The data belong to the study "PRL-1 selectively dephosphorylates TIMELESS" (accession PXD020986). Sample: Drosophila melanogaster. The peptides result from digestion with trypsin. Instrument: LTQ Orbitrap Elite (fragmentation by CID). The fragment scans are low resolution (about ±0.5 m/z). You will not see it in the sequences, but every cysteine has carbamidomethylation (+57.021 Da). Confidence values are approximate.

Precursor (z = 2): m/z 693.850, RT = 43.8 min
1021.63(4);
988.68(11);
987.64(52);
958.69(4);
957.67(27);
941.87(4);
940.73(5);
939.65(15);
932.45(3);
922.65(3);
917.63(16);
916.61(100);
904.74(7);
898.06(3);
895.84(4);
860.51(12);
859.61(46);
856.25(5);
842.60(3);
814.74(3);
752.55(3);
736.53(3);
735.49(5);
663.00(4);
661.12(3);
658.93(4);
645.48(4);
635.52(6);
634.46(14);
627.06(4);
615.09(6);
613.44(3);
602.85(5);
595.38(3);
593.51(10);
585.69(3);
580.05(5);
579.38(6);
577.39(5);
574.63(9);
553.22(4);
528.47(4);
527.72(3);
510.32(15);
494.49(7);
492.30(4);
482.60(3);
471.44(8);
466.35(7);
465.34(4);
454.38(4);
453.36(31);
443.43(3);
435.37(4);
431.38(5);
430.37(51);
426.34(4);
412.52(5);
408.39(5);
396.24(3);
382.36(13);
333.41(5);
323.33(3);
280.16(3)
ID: GTAGLAGPQGFPGEK
Certainty: confident
Intensity explained: 72%; Backbone bonds with an ion: 7 of 14; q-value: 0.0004
Identified fragments: 333.41 (y3) | 430.37 (y4) | 577.39 (y5) | 634.46 (y6) | 859.61 (y8) | 916.61 (y9) | 987.64 (y10) | 471.44 (b6) | 528.47 (b7) | 957.67 (b11) | 842.60 (y8-NH3) | 382.36 (b5-H2O) | 453.36 (b6-H2O) | 510.32 (b7-H2O) | 735.49 (b9-H2O) | 939.65 (b11-H2O) | 443.43 (a6) | 431.38 (y4 13C) | 635.52 (y6 13C) | 860.51 (y8 13C) | 917.63 (y9 13C) | 958.69 (b11 13C) | 988.68 (y10 13C)